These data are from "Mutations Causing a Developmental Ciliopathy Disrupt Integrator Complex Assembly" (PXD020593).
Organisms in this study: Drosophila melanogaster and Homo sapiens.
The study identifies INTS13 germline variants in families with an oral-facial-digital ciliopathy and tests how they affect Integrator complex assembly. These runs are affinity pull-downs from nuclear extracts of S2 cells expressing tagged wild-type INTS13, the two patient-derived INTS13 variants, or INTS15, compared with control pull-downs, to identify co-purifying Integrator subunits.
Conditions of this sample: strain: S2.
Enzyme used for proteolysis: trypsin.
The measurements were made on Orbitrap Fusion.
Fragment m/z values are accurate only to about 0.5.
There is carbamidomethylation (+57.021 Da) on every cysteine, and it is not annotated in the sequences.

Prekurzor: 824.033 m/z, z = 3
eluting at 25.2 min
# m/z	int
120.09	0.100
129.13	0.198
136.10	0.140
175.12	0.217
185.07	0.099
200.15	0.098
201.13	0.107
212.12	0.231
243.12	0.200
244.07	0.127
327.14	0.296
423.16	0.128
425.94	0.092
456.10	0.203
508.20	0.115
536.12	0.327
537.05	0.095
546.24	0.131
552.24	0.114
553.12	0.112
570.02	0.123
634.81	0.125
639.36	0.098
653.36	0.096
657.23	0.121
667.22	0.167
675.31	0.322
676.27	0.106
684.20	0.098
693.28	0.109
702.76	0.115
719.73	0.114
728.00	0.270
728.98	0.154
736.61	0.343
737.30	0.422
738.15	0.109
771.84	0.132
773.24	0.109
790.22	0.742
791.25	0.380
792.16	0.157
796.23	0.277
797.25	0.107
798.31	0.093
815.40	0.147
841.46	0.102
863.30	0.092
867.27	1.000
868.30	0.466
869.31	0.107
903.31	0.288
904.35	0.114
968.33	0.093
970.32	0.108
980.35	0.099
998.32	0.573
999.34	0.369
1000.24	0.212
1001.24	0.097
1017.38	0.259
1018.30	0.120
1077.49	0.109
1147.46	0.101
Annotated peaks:
y1	175.12
y4	546.24
y5	675.31
y6	790.22
y7	903.31
y8	1017.38
y12++	737.30
y16++	968.33
b4	423.16
b4++	212.12
b5	536.12
b6	667.22
b7	796.23
b8	867.27
b9	998.32
y5-H2O	657.23
y6-NH3	773.24
b9-H2O	980.35
a5	508.20
a9	970.32
b5 iso1	537.05
y5 iso1	676.27
y6 iso1	791.25
b7 iso1	797.25
b8 iso1	868.30
y7 iso1	904.35
b9 iso1	999.34
y8 iso1	1018.30
Best candidate: AVDHLMEAMPNDENIDEELER
Posterior probability: 99%
Mods: none
Chemical formula: C101H160N28O40S2
Calculated mass: 2469.0788 Da
Intensity explained: 60%
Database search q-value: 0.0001
Source protein: Double-strand break repair protein (mre11, Q9XYZ4)
Observed mass: 2469.077 Da